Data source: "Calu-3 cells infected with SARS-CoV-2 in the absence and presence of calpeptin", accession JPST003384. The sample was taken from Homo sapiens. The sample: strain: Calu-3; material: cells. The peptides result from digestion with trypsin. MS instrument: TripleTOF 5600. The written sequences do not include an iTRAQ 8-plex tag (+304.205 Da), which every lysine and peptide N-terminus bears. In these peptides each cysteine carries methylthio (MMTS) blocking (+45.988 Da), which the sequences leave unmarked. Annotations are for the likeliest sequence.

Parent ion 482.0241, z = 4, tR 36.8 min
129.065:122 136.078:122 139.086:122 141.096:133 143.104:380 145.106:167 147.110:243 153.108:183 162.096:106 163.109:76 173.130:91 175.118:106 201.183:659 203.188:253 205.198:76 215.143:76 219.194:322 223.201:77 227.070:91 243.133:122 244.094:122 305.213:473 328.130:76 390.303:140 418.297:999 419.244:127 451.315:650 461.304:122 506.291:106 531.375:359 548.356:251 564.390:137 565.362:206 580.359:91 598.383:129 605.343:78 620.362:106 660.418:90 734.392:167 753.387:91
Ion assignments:
- 418.297: b_1+
- 451.315: y_1+
- 305.213: whole tag
- 531.375: b_2+
- 565.362: y_2+
- 390.303: a_1+
- 660.418: b_3+
Hits:
1) IIEDQQESLNK (99%)
Molecular formula: C69[13C]14H141N21[15N]2O28
Monoisotopic mass: 1924.0727 Da
Intensity explained: 36%
Backbone bonds with an ion: 5 of 10
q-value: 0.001
Species: Homo sapiens
Precursor neutral mass: 1924.067 Da
Order taken from the database: D4-L9